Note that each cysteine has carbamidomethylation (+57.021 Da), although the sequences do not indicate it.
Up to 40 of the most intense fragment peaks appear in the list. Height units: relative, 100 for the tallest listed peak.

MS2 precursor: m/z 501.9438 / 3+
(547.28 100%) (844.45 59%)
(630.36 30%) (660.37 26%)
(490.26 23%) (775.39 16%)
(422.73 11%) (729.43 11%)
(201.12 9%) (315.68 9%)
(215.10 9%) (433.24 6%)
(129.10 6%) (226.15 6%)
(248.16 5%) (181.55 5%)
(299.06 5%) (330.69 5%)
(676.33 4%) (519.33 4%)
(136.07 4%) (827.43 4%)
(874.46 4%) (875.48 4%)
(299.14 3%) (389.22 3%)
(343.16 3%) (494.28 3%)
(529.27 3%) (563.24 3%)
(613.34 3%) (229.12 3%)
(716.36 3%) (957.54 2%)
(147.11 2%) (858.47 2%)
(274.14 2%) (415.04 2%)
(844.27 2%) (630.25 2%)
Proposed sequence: KPYIQVDIGGGQTK [99%]
Chemical formula: C67H110N18O21
Calculated monoisotopic mass: 1502.8093 Da
Mass error: +0.2 ppm
Cleavages seen: 10 of 13
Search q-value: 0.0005
Precursor neutral mass: 1502.810 Da
Residues whose order the peaks leave open: K1-P2, I4-Q5, G11-Q12
Fragment annotation:
(547.28 100%)[y6] (844.45 59%)[b7]
(630.36 30%)[b5] (660.37 26%)[y7]
(490.26 23%)[y5] (775.39 16%)[y8]
(422.73 11%)[b7(2+)] (729.43 11%)[b6]
(201.12 9%)[int. DI-28] (315.68 9%)[b5(2+)]
(215.10 9%)[int. VD] (433.24 6%)[y4]
(129.10 6%)[y1-18] (226.15 6%)[b2]
(248.16 5%)[y2] (181.55 5%)[?]
(299.06 5%)[?] (330.69 5%)[y7(2+)]
(676.33 4%)[?] (519.33 4%)[?]
(136.07 4%)[imm(Y)] (827.43 4%)[b7-17]
(874.46 4%)[y9] (875.48 4%)[?]
(299.14 3%)[?] (389.22 3%)[b3]
(343.16 3%)[int. QVD] (494.28 3%)[?]
(529.27 3%)[y6-18] (563.24 3%)[?]
(613.34 3%)[b5-17] (229.12 3%)[int. DI]
(716.36 3%)[int. PYIQVD] (957.54 2%)[b8]
(147.11 2%)[y1] (858.47 2%)[?]
(274.14 2%)[y6(2+)] (415.04 2%)[?]
(844.27 2%)[?] (630.25 2%)[?]

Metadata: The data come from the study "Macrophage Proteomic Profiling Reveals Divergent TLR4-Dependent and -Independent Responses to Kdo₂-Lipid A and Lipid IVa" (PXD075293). The specimen is from Mus musculus. For digestion, trypsin was used. Which instrument and fragmentation? LTQ Orbitrap Elite and HCD.